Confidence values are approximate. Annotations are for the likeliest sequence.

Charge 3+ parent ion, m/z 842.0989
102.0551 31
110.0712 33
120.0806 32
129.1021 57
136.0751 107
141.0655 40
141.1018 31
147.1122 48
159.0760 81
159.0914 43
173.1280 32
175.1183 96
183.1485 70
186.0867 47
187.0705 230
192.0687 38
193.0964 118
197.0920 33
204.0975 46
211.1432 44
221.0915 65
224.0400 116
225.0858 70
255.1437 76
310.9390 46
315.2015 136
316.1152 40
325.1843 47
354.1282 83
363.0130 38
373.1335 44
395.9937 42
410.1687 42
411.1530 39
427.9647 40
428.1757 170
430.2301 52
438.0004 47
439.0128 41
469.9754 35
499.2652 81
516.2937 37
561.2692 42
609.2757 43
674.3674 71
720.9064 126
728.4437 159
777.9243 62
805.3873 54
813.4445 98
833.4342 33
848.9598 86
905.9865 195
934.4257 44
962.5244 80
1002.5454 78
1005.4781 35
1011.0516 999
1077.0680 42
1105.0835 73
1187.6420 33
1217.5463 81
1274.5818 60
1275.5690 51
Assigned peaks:
175.1183: y_1
1187.6420: y_10
720.9064: y_12^2
777.9243: y_13^2
813.4445: y_14^2
848.9598: y_15^2
905.9865: y_16^2
962.5244: y_17^2
1011.0516: y_18^2
1105.0835: y_20^2
187.0705: b_2
316.1152: b_3
373.1335: b_4
1002.5454: y_18-NH3^2
159.0760: a_2
183.1485: int PL-CO
186.0867: int NA
193.0964: int YG-CO
211.1432: int PL
221.0915: int YG
325.1843: int PLN
102.0551: imm(E)
136.0751: imm(Y)
Match: GEEGMPLNAANPRPNNIYGQIIR
Confidence in the match: almost certain, 99%
Monoisotopic mass: 2523.2652 Da; Precursor mass error: +3.8 ppm; Backbone bonds with an ion: 12 of 22; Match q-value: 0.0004

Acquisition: Proteolysis: trypsin. MS instrument: Q Exactive HF.